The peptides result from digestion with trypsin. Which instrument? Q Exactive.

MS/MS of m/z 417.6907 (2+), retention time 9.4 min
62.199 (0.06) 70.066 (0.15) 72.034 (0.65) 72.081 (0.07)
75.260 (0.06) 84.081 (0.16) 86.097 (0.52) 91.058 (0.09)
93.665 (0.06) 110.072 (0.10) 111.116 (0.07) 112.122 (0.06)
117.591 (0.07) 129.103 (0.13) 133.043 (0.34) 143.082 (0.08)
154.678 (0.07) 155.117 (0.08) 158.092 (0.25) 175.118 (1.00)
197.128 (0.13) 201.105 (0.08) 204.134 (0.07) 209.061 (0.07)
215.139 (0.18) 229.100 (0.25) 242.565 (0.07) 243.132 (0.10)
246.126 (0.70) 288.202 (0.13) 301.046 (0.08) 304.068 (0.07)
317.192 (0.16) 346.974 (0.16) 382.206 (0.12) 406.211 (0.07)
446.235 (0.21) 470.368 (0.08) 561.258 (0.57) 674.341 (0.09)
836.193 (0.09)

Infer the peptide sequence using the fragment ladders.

The neutral mass of the precursor (m/z 417.6907, 2+) is 833.367 Da.

y series (read from the C-terminus; start 19.018, water plus a proton):
y1 175.118: +156.100 = R
y3 317.192: +142.074 = possibly A + A
y4 446.235: +129.043 = E
y5 561.258: +115.023 = D
y6 674.341: +113.083 = L/I
From the end of the y ladder to the whole peptide (MH+): 160.03 = C(+57.02)

Putting the steps together: C(cam)LDE[142.074 Da]R. This is not a full sequence. L = Leu or Ile.

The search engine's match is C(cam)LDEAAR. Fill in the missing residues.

142.074 Da is AA, whose residues add up to 142.074.
Peptide mass: 833.370 Da (calculated).

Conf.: near certain
Explained peaks:
86.097: Imm-L/I
133.043: a1
143.082: internal-AA
158.092: y1-NH3
175.118: y1
246.126: a2
317.192: y3
446.235: y4
561.258: y5
674.341: y6